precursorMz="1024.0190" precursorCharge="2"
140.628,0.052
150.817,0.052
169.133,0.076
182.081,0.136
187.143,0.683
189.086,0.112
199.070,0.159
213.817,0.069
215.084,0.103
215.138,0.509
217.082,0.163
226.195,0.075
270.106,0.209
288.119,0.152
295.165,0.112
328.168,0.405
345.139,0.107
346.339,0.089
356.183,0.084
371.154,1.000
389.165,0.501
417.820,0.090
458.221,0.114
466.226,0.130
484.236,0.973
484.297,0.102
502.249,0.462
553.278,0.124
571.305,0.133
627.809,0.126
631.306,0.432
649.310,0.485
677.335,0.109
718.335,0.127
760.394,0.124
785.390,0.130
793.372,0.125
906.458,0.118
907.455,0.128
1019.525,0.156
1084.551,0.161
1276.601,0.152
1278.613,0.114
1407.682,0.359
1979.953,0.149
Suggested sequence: DTATLFSTLDTQLLMTLY
Certainty: probable, 90%
PTMs: none; Theoretical neutral mass: 2046.0231 Da; Error: +0.2 ppm; Cleavages seen: 8 of 17; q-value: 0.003; Organism: Homo sapiens; Neutral mass: 2046.023 Da; Cleavage: one end was not made by the enzyme
Marked peaks:
182.081,y1
295.165,y2
217.082,b2
288.119,b3
389.165,b4
502.249,b5
649.310,b6
1407.682,b13
199.070,b2-H2O
270.106,b3-H2O
371.154,b4-H2O
484.236,b5-H2O
631.306,b6-H2O
718.335,b7-H2O
1276.601,b12-H2O
189.086,a2
187.143,int(TL-CO)
215.138,int(TL)
345.139,int(DTQ)
458.221,int(LDTQ)

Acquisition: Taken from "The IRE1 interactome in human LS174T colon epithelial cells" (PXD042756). Biological source: Homo sapiens. Sample conditions: strain: LS174T; material: colon epithelial cell line. The protease here was trypsin. Measured on Q Exactive. These are deconvoluted peaks, so an ion of higher charge, the precursor included, can appear at its 1+ m/z.